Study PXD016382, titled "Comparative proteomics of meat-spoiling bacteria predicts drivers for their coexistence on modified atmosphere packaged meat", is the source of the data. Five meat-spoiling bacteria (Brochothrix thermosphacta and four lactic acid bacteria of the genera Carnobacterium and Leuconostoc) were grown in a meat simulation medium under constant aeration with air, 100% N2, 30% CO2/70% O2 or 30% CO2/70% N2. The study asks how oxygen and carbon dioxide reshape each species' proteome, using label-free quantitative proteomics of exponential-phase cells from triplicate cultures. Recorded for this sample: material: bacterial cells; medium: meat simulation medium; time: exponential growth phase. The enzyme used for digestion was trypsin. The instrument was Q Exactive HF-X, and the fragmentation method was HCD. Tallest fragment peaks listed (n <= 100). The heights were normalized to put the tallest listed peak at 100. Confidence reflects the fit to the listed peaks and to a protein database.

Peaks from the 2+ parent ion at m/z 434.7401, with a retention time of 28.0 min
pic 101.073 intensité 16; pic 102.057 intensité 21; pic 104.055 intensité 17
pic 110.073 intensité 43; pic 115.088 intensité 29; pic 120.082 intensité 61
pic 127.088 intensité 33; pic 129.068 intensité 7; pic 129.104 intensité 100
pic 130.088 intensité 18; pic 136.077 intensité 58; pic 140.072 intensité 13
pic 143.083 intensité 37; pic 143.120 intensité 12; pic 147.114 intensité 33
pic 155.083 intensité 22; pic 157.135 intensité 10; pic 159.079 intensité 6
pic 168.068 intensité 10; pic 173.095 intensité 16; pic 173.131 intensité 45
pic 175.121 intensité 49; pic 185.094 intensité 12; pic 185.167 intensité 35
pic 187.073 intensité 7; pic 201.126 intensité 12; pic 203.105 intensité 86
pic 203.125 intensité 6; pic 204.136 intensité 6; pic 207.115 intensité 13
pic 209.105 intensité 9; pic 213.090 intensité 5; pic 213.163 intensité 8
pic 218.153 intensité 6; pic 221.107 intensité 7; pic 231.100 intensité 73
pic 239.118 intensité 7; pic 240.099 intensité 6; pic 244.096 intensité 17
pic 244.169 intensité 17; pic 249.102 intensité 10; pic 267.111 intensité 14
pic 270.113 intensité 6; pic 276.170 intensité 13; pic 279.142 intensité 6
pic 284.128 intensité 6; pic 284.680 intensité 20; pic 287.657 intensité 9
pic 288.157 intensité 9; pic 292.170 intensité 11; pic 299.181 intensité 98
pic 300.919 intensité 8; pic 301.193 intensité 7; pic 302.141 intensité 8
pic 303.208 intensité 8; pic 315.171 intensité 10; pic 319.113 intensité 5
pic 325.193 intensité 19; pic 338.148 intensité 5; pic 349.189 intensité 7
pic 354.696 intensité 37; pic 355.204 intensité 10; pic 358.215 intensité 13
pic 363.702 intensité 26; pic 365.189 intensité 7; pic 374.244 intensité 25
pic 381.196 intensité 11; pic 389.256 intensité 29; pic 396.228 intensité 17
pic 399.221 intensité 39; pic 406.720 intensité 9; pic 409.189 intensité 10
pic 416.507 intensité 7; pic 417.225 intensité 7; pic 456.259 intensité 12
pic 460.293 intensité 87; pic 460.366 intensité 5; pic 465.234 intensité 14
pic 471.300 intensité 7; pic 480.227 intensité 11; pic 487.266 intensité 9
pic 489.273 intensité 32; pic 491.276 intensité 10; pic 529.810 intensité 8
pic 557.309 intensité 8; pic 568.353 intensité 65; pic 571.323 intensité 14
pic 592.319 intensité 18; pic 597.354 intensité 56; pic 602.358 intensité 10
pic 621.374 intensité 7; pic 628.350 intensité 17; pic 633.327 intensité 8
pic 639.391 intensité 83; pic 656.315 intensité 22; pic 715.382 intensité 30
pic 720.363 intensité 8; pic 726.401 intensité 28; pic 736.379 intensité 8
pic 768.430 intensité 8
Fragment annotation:
ion	m/z
y5^2+	299.181
y4	460.293
y5	597.354
y1	175.121
Imm-H	110.073
y7^2+	399.221
b2	143.083
y6-H2O^2+	354.696
y3	389.256
a2	115.088
y6	726.401
y6^2+	363.702
Imm-E	102.057
y2	276.170
a4	381.196
b5	480.227
b4	409.189
b6-H2O^2+	288.157
AEH internal	338.148
Candidate peptides:
1. AAEHALTR	99%
Elemental formula: C36H61N13O12 | Monoisotopic mass: 867.4563 Da | Precursor mass error: +10.8 ppm | Backbone bonds with an ion: 7 of 7 | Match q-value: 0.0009 | Protein match: Energy-coupling factor transporter ATP-binding protein EcfA2 (C122C_0223, A0A9Q3SXX6) | Protein positions: 124-131 | Species: Leuconostoc gasicomitatum | Neutral mass: 867.466 Da